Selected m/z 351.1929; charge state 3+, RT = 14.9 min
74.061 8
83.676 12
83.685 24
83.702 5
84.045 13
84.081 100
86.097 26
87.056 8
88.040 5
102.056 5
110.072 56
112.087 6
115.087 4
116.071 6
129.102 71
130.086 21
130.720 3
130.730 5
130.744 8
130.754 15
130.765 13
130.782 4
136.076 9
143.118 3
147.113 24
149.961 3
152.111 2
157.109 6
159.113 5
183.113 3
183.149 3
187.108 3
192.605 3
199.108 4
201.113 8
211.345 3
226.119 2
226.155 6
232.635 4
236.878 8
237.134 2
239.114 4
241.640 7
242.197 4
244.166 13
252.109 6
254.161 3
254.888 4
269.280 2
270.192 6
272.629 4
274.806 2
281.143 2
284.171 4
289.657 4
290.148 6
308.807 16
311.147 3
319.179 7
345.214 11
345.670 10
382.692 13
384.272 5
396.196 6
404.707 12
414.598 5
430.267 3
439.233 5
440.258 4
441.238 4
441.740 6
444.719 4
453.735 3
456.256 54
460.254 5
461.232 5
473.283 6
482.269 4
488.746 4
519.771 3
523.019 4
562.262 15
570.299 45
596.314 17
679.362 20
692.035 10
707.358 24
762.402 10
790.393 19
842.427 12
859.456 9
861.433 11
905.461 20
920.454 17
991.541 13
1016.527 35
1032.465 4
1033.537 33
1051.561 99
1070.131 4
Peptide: RIADNHTPK 99%
Modifications: none; Elemental formula: C44H74N16O14; Calculated mass: 1050.5570 Da; Explained intensity: 61%; Protein match: Small ubiquitin-related modifier 1 (SUMO1, P63165); Position in protein: 70-78; Organism: Homo sapiens
Fragment ions:
74.061  y1++
84.081  immonium K-NH3
86.097  immonium L/I
87.056  immonium N
88.040  immonium D
110.072  immonium H
112.087  immonium R-NH3
129.102  y1-H2O
130.086  y1-NH3
147.113  y1
226.155  y2-H2O
232.635  y4-H2O++
241.640  y4++
242.197  a2
244.166  y2
270.192  b2
289.657  y5-H2O++
290.148  y5-NH3++
345.214  y3
345.670  b6-NH3++
382.692  y7-H2O++
396.196  b7-NH3++
404.707  b7++
439.233  b4-NH3
444.719  b8-NH3++
456.256  b4
482.269  y4
570.299  b5
596.314  y5
679.362  a6
707.358  b6
790.393  b7-H2O
905.461  b8
1051.561  precursor

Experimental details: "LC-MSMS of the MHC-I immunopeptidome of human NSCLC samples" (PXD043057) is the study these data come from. Source organism: Homo sapiens. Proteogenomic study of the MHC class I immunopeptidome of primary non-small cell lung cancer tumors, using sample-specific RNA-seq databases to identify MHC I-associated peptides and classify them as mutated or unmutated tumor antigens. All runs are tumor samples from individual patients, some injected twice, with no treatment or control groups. Sample details: material: lung tumor tissue; clinical group: non-small cell lung carcinoma; extract: MHC class I immunoprecipitation (W6/32), eluted peptides. Measurement was carried out with no protease digestion. The instrument in this experiment was orbitrap.